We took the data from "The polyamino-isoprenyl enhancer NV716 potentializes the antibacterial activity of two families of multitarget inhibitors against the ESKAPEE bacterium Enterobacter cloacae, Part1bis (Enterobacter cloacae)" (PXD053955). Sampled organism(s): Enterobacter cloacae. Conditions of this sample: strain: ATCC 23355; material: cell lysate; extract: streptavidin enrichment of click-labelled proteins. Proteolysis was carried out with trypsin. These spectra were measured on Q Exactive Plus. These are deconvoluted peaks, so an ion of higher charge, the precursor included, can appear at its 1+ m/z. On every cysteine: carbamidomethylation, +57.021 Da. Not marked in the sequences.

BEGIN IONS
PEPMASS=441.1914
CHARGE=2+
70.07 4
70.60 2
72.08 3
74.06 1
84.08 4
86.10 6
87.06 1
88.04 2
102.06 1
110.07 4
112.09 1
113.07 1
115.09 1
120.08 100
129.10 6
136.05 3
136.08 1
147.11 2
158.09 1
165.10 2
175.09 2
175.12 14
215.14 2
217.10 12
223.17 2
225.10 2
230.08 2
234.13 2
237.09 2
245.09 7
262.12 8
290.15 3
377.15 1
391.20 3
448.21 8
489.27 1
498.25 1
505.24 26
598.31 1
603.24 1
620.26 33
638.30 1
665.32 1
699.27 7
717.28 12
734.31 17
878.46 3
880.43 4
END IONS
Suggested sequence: FNDGGTDR
ID confidence: firm
Chemical formula: C35H52N12O15; Theoretical neutral mass: 880.3675 Da; Error: +0.8 ppm; Matched intensity: 75%; Bonds covered: 7 of 7; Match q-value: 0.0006; Observed mass: 880.368 Da; Stretches of unproven order: none
Interpreted peaks:
| m/z | ion |
|---|---|
| 74.06 | imm. T |
| 87.06 | imm. N |
| 88.04 | imm. D |
| 112.09 | imm. R-17 |
| 120.08 | imm. F |
| 158.09 | y1-17 |
| 175.12 | y1 |
| 230.08 | int(ND) |
| 234.13 | a2 |
| 245.09 | b2-17 |
| 262.12 | b2 |
| 290.15 | y2 |
| 377.15 | b3 |
| 391.20 | y3 |
| 448.21 | y4 |
| 505.24 | y5 |
| 603.24 | y6-17 |
| 620.26 | y6 |
| 717.28 | y7-17 |
| 734.31 | y7 |